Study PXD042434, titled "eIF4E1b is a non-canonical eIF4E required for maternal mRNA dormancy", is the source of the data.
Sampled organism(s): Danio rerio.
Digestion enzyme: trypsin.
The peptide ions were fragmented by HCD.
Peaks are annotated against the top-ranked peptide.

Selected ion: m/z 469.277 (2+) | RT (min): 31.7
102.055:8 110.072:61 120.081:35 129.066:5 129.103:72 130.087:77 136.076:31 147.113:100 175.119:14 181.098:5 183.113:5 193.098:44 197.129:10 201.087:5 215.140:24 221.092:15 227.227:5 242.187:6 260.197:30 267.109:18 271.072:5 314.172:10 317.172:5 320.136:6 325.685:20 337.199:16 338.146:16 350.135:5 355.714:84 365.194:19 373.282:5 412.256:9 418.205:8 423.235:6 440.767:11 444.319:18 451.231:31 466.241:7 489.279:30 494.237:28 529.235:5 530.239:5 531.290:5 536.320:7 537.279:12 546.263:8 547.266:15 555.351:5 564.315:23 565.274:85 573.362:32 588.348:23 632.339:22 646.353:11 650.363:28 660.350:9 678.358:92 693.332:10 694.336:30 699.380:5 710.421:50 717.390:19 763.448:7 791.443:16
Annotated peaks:
  102.055 Imm-E
  110.072 Imm-H
  129.103 y1-H2O
  130.087 y1-NH3
  147.113 y1
  201.087 internal EA
  242.187 y2-H2O
  260.197 y2
  267.109 internal HE
  314.172 internal EAL
  320.136 internal HEA-H2O
  337.199 a4
  338.146 internal HEA
  355.714 y6++
  365.194 b4
  373.282 y3
  412.256 y7++
  440.767 y8++
  444.319 y4
  451.231 internal IHEA
  466.241 a5
  494.237 b5
  537.279 a6
  547.266 b6-H2O
  555.351 y5-H2O
  565.274 b6
  573.362 y5
  650.363 a7
  660.350 b7-H2O
  678.358 b7
  710.421 y6
  763.448 a8
  791.443 b8
Proposed sequence: GGIHEALLK (prob. 99%)
Elemental formula: C42H72N12O12; Theoretical neutral mass: 936.5393 Da; Explained intensity: 69%; Cleavages seen: 8 of 8; Observed mass: 936.539 Da; Order not shown by the fragments: none